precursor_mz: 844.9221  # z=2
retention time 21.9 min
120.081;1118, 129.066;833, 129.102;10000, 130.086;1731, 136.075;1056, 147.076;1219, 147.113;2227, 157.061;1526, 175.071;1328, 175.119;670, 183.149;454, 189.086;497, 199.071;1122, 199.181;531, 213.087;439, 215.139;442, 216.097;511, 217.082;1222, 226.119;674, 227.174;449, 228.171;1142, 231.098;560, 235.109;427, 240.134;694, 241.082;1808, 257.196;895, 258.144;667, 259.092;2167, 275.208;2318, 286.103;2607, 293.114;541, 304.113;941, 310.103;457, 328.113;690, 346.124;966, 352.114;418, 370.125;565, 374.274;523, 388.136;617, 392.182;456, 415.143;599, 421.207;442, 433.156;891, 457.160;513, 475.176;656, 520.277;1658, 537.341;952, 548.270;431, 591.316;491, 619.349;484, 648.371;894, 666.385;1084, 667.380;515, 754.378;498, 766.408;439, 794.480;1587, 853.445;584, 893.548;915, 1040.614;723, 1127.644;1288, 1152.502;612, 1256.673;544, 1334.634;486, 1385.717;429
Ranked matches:
  SSEEESFVKEYVKK (confidence 99%)
Mods: none
Monoisotopic mass: 1687.8305 Da
Precursor error: -0.5 ppm
Matched intensity: 83%
Peak assignments: 147.11 = y1; 275.21 = y2; 374.27 = y3; 537.34 = y4; 666.39 = y5; 794.48 = y6; 893.55 = y7; 1040.61 = y8; 1127.64 = y9; 1256.67 = y10; 1385.72 = y11; 175.07 = b2; 304.11 = b3; 433.16 = b4; 1152.50 = b10; 129.10 = y1-H2O; 130.09 = y1-NH3; 257.20 = y2-H2O; 648.37 = y5-H2O; 157.06 = b2-H2O; 286.10 = b3-H2O; 415.14 = b4-H2O; 147.08 = a2; 189.09 = internal SE-CO; 199.07 = internal SE-H2O; 217.08 = internal SE; 228.17 = internal VK; 231.10 = internal EE-CO; 235.11 = internal SF; 240.13 = internal KE-H2O; 241.08 = internal EE-H2O; 258.14 = internal KE; 259.09 = internal EE; 293.11 = internal EY; 328.11 = internal SEE-H2O; 346.12 = internal SEE; 370.13 = internal EEE-H2O; 388.14 = internal EEE; 392.18 = internal EYV; 421.21 = internal KEY; 520.28 = internal VKEY; 120.08 = imm. F; 136.08 = imm. Y

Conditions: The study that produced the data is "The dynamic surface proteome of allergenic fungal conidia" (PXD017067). Sample details: organism: Alternaria alternata; material: resting conidia. Enzyme: trypsin. The instrument was Q Exactive.